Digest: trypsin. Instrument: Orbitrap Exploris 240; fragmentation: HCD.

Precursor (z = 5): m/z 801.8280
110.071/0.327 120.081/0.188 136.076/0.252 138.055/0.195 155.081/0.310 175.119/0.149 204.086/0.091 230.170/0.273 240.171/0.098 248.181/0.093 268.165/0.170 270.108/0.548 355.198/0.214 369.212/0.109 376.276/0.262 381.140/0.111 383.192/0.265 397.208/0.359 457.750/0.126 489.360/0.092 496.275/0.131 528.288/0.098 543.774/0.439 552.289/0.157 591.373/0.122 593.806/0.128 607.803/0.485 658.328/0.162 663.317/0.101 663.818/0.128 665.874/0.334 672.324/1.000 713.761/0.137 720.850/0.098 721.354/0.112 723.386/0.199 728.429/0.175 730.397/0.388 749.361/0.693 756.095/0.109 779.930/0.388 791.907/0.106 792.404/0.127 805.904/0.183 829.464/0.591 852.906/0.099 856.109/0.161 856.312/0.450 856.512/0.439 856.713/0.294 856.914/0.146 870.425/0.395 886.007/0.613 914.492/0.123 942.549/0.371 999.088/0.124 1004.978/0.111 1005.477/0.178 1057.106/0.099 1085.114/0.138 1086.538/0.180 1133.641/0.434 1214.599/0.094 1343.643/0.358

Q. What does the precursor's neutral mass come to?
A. 4004.104 Da, calculated as (m/z − 1.00728) × 5.

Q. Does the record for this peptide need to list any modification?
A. Yes, it carries a TMT 6/10/11-plex tag on the N-terminus and a TMT 6/10/11-plex tag on K25.

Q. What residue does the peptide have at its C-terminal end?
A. Residue: arginine (R).

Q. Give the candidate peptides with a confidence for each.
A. (tmt)-ITFHGEGDQEPGLEPGDIIIVLDQK(tmt)DHAVFTR
Posterior probability: 0.99

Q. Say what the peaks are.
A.
- 175.119: y1
- 730.397: y6
- 665.874: y9^2+
- 723.386: y10^2+
- 779.930: y11^2+
- 829.464: y12^2+
- 886.007: y13^2+
- 942.549: y14^2+
- 999.088: y15^2+
- 1085.114: y17^2+
- 1133.641: y18^2+
- 756.095: y18^3+
- 591.373: b3
- 728.429: b4
- 914.492: b6
- 457.750: b6^2+
- 1086.538: b8
- 543.774: b8^2+
- 1214.599: b9
- 607.803: b9^2+
- 1343.643: b10
- 672.324: b10^2+
- 720.850: b11^2+
- 749.361: b12^2+
- 805.904: b13^2+
- 870.425: b14^2+
- 1004.978: b17^2+
- 663.317: b10-H2O^2+
- 155.081: int PG
- 268.165: int PGL
- 270.108: int PGD
- 383.192: int PGDI
- 397.208: int EPGL
- 496.275: int PGDII
- 110.071: imm(H)
- 120.081: imm(F)
- 230.170: whole tag
- 663.818: b10-H2O^2+ M+1
- 721.354: b11^2+ M+1
- 1005.477: b17^2+ M+1

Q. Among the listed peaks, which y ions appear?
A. y1, y6, y9, y10, y11, y12, y13, y14, y15, y17 and y18.

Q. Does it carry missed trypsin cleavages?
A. n = 1; after K25.

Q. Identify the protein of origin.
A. DnaJ homolog subfamily A member 1 (Dnaja1, P63037), residues 222 to 253.

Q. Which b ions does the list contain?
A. b3, b4, b6, b8, b9, b10, b11, b12, b13, b14 and b17.